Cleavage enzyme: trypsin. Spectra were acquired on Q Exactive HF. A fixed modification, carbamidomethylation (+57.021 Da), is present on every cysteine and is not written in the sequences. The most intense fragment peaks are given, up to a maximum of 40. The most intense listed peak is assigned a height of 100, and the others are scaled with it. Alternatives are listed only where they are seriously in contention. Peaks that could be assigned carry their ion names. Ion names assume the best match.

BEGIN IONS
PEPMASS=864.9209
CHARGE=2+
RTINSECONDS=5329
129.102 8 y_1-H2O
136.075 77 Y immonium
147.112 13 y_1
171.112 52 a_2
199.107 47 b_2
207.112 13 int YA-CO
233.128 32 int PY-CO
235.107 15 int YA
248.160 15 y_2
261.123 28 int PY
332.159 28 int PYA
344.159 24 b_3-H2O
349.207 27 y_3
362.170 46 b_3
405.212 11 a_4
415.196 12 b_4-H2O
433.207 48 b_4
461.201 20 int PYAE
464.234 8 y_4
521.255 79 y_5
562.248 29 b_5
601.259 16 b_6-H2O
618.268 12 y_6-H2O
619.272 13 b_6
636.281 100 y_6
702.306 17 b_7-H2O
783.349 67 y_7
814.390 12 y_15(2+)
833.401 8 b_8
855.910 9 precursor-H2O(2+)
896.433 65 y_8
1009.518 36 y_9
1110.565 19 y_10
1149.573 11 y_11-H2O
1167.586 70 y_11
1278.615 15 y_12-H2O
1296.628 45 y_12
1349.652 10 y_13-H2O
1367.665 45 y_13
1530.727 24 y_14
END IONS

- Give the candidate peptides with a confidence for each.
  TPYAEGTILFN[+0.9840]GDTTK (prob. 0.99)

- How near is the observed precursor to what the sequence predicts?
  Theoretical m/z 864.9200; mass error +1.1 ppm.

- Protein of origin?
  Contactin-associated protein-like 2 (Cntnap2, A0A2B4SVV2), residues 663 to 678.

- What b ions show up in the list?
  b2, b3, b4, b5, b6 and b8.